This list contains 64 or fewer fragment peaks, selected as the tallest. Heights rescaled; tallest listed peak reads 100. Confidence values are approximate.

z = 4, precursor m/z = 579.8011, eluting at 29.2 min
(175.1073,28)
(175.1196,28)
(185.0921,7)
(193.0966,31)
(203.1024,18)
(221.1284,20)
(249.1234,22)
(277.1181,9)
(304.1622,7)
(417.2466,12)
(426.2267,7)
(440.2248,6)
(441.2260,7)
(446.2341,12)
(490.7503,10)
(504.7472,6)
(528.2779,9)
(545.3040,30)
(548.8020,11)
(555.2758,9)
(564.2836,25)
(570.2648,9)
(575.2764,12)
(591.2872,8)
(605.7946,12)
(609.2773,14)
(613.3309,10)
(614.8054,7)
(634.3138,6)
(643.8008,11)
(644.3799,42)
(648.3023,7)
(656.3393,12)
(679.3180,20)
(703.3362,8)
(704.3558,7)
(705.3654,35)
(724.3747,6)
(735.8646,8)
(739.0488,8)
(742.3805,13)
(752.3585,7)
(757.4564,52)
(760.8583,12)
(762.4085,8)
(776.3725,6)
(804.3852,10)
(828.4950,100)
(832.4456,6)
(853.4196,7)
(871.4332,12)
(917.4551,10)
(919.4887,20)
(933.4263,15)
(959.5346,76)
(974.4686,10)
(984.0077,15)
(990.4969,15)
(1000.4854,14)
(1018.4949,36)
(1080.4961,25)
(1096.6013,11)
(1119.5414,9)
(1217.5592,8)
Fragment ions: 175.1196 (y1 +R), 304.1622 (y2 +E), 417.2466 (y3 +L), 545.3040 (y4 +Q), 644.3799 (y5 +V), 757.4564 (y6 +L), 828.4950 (y7 +A), 959.5346 (y8 +M), 1096.6013 (y9 +H), 548.8020 (y9^2), 762.4085 (y13^2), 919.4887 (y16^2 +SAR), 613.3309 (y16^3), 984.0077 (y17^2 +E), 656.3393 (y17^3), 705.3654 (y18^3 +F), 739.0488 (y19^3 +T), 203.1024 (b2 +TT), 1119.5414 (b10), 528.2779 (y4-NH3), 185.0921 (b2-H2O), 974.4686 (b9-NH3), 175.1073 (a2), 221.1284 (internal TF-CO), 249.1234 (internal TF), 277.1181 (internal FE)
Candidate peptides:
- TTFESARPTQTHMALVQLER (high)
Modifications: none
Calculated mass: 2315.1692 Da
Error: +2.6 ppm
Share of listed intensity explained: 58%
Neutral mass: 2315.175 Da

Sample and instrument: In terms of species, the sample is from Homo sapiens. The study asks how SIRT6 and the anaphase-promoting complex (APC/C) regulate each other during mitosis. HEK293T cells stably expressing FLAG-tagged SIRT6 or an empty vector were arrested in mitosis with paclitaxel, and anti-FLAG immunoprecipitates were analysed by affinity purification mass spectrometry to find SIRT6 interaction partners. Experimental condition: strain: HEK293T; material: cells; treatment: paclitaxel (mitotic arrest); time: mitosis; medium: DMEM with 10% fetal bovine serum; extract: anti-FLAG immunoprecipitation, in-gel digest. enzyme=trypsin. Peptides were fragmented with HCD and the spectra were recorded on Q Exactive HF.